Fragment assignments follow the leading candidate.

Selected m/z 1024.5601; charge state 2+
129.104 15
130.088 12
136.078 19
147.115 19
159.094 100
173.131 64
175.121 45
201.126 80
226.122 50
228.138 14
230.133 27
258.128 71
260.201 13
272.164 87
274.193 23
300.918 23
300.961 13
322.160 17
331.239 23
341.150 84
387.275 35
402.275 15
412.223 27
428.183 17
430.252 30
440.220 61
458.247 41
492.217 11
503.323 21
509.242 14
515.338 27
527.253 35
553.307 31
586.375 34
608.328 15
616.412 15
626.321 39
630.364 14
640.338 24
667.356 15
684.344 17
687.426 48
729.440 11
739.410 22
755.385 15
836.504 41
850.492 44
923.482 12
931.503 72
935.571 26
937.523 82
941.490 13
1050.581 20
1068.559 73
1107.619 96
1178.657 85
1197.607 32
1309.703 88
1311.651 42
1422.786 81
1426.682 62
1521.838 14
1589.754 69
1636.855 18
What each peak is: 147.115 (y1), 260.201 (y2), 331.239 (y3), 402.275 (y4), 503.323 (y5), 616.412 (y6), 836.504 (y8), 935.571 (y9), 1107.619 (y11), 1178.657 (y12), 1309.703 (y13), 1422.786 (y14), 1521.838 (y15), 931.503 (y18^2), 412.223 (b4), 527.253 (b5), 626.321 (b6), 739.410 (b7), 941.490 (b9), 129.104 (y1-H2O), 130.088 (y1-NH3), 509.242 (b5-H2O), 923.482 (b9-H2O), 341.150 (int PQD), 428.183 (int SPQD), 440.220 (int PQDV), 553.307 (int PQDVL), 684.344 (int PQDVLM), 136.078 (immonium Y)
Possible identities:
1) VSPQDVLMAGDVGYLTAAIK (confident, 99%)
Modified residues: none; Molecular formula: C91H150N22O29S; Monoisotopic mass: 2047.0660 Da; Cleavages seen: 15 of 19; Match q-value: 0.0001; Protein: Elongation factor 4 (lepA, A0A1D2JX39); Neutral mass: 2047.106 Da
Probable co-eluting peptide: TVAWYDNEMSYTAQLVR, 2+, precursor 1024.00. Ions: 175.121 (y1), 201.126 (b2), 272.164 (b3), 274.193 (y2), 387.275 (y3), 458.247 (b4), 515.338 (y4), 586.375 (y5), 687.426 (y6), 850.492 (y7), 937.523 (y8), 1068.559 (y9), 1197.607 (y10), 1311.651 (y11), 1426.682 (y12), 1589.754 (y13)

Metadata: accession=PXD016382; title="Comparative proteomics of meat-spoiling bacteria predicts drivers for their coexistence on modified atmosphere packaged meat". Recorded for this sample: material: bacterial cells; medium: meat simulation medium; time: exponential growth phase. Protein digestion was performed with trypsin. These are HCD spectra acquired on Q Exactive HF-X.